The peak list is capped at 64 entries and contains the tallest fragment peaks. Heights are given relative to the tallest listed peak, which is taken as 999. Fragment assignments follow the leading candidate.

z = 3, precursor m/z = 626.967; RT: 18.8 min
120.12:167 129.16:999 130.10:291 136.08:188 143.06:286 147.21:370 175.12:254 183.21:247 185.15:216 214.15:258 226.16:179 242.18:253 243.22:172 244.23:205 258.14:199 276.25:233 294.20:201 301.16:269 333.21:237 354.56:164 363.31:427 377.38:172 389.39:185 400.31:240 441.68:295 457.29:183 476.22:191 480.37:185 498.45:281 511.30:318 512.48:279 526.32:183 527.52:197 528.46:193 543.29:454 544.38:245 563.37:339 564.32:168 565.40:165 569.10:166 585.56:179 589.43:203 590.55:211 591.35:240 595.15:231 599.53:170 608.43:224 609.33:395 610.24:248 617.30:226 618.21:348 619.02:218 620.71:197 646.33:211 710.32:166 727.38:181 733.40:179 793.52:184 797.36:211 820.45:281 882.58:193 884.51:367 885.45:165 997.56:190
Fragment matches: 147.21 [y1 +K]; 276.25 [y2 +E]; 476.22 [y4 +AE]; 563.37 [y5 +S]; 710.32 [y6 +M(ox)]; 797.36 [y7 +S]; 884.51 [y8 +S]; 997.56 [y9 +L]; 620.71 [y11 2+ +IE]; 543.29 [b4]; 377.38 [b6 2+ +PI]; 882.58 [b7 +E]; 498.45 [b8 2+ +L]; 585.56 [b10 2+ +SS]; 129.16 [y1-H2O]; 226.16 [b2-NH3]; 526.32 [b4-NH3]; 136.08 [imm(Y)]; 564.32 [y5 isotope]; 885.45 [y8 isotope]
Ranked matches:
  NKYHPIELSSM(ox)SAEEK (prob. 99%)
Modifications: oxidation on M11
Matched intensity: 35%
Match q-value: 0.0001
Source protein: 5'-nucleotidase (A0A913XWT0)
Location: 126-141
Taxon: Exaiptasia diaphana

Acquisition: In terms of species, the sample is from Exaiptasia diaphana. The sample: material: host tissue fraction (symbionts removed). Proteolysis: trypsin. Instrument: Orbitrap Fusion Lumos; fragmentation: HCD. Low-resolution MS/MS; allow 0.5 m/z on fragment masses.